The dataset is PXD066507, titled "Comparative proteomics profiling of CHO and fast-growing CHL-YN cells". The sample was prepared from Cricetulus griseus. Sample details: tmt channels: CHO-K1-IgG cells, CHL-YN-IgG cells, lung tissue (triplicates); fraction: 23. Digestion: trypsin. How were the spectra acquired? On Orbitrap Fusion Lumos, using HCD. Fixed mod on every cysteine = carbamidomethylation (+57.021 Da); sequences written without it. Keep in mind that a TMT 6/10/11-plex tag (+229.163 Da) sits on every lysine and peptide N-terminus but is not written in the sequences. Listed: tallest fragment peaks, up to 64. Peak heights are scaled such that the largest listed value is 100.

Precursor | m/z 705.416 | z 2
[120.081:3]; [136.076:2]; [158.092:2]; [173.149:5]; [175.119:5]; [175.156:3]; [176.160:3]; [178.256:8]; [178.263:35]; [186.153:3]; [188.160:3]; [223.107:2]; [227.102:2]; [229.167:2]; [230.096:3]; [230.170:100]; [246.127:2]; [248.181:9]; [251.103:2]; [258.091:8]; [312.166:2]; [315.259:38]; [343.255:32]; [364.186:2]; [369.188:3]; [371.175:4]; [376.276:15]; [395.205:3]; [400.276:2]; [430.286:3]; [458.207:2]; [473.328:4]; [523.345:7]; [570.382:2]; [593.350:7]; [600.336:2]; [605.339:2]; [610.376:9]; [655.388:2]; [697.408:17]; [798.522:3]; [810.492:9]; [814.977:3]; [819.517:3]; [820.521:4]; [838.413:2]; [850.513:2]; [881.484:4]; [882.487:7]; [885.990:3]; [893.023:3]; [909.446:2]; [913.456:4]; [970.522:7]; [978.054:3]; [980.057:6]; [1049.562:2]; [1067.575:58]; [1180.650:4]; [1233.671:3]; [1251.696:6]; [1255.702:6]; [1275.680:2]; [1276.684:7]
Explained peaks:
| m/z | ion |
|---|---|
| 120.081 | Imm-F |
| 230.170 | whole tag |
| 315.259 | a1+ |
| 343.255 | b1+ |
| 371.175 | int. PCL |
| 376.276 | y1+ |
| 458.207 | int. PCLS |
| 523.345 | y2+ |
| 593.350 | y3-NH3+ |
| 600.336 | b3+ |
| 610.376 | y3+ |
| 697.408 | y4+ |
| 810.492 | y5+ |
| 970.522 | y6+ |
| 1049.562 | y7-H2O+ |
| 1067.575 | y7+ |
Candidate peptides:
1. IPCLSSFK [confident, 99%]
Intensity explained: 61% | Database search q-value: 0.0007 | Order taken from the database: none